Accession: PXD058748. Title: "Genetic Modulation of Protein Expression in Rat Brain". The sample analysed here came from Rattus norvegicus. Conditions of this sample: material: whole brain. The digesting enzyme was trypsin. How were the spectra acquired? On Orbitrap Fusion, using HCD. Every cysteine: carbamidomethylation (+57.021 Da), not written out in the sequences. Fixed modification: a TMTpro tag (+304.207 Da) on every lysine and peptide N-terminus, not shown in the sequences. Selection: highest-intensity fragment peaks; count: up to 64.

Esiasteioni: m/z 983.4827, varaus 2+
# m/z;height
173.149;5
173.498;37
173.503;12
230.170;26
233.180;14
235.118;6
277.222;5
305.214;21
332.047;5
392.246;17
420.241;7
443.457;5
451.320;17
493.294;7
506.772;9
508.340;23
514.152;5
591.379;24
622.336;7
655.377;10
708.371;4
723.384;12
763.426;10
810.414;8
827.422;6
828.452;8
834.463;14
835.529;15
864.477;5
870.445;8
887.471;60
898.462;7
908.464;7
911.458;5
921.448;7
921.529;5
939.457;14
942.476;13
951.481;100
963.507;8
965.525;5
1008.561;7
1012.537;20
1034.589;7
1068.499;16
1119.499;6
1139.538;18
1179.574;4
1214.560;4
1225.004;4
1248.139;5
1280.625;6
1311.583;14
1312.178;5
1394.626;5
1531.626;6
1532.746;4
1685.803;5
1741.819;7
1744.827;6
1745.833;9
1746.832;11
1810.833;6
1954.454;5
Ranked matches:
1) SETTSEEAGDM[Oxidation]GK	99%
Monoisotopic mass: 1964.9494 Da
Precursor mass error: +0.7 ppm
Backbone bonds with an ion: 10 of 12
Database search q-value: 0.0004
Precursor neutral mass: 1964.951 Da
Fragment annotation: 951.481 (p-64^2) | 591.379 (y3-64) | 508.340 (y2) | 305.214 (whole tag) | 1139.538 (b8) | 451.320 (y1) | 392.246 (b1) | 1068.499 (b7) | 1311.583 (b10) | 939.457 (b6) | 834.463 (y6-64) | 723.384 (b4) | 763.426 (y5-64) | 655.377 (y3) | 963.507 (y7-64) | 810.414 (b5) | 622.336 (b3) | 921.448 (b6-18) | 493.294 (a2) | 898.462 (y6) | 827.422 (y5) | 1280.625 (y10-64) | 1394.626 (b11-64) | 911.458 (a6) | 1179.574 (y9-64)